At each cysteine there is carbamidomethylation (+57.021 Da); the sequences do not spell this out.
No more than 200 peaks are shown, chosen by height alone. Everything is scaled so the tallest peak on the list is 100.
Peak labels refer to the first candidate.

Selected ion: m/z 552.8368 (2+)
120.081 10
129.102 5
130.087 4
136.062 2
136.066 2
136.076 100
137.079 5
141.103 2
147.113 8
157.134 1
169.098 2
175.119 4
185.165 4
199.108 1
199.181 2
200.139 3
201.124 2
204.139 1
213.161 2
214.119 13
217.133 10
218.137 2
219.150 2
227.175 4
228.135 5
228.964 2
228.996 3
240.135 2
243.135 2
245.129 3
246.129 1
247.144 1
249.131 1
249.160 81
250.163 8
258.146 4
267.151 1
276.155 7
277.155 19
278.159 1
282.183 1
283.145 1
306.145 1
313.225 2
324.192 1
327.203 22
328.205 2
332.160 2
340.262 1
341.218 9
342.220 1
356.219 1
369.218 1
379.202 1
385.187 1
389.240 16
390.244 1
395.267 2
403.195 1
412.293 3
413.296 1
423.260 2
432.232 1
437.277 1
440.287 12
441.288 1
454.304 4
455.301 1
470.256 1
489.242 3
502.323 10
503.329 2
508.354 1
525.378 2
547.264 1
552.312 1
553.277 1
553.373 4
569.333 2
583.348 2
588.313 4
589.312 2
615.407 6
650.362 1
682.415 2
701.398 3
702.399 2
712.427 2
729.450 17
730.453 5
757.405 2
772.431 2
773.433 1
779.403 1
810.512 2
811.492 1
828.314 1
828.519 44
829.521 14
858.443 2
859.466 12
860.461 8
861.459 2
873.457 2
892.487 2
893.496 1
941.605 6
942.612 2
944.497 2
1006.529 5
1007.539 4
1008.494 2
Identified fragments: [(147.113, "y1+"), (276.155, "y2+"), (389.240, "y3+"), (502.323, "y4+"), (615.407, "y5+"), (729.450, "y6+"), (828.519, "y7+"), (941.605, "y8+"), (277.155, "b2+"), (129.102, "y1-H2O+"), (130.087, "y1-NH3+"), (258.146, "y2-H2O+"), (712.427, "y6-NH3+"), (810.512, "y7-H2O+"), (249.160, "a2+"), (185.165, "internal IV-CO"), (199.181, "internal LL-CO"), (200.139, "internal NL-CO"), (213.161, "internal IV"), (214.119, "internal VN"), (227.175, "internal LL"), (228.135, "internal NL"), (243.135, "internal LE"), (327.203, "internal IVN"), (340.262, "internal LLL"), (341.218, "internal NLL"), (356.219, "internal LLE"), (440.287, "internal IVNL"), (454.304, "internal NLLL"), (136.076, "immonium Y"), (137.079, "immonium Y isotope"), (250.163, "a2+ isotope"), (278.159, "b2+ isotope"), (328.205, "internal IVN isotope"), (342.220, "internal NLL isotope"), (390.244, "y3+ isotope"), (441.288, "internal IVNL isotope"), (503.329, "y4+ isotope"), (730.453, "y6+ isotope"), (829.521, "y7+ isotope"), (942.612, "y8+ isotope")]
Putative peptide: YIVNLLLEK
Estimated probability: 99%
Competing matches: none close
Calculated monoisotopic mass: 1103.6590 Da
Intensity explained: 74%
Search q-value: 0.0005
Order not shown by the fragments: none

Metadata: Sample conditions: organism: Metallosphaera javensis; material: whole cells; treatment: none (host monoculture). The proteins underwent trypsin digestion. Spectra were acquired by HCD fragmentation; the instrument was Orbitrap Exploris 480.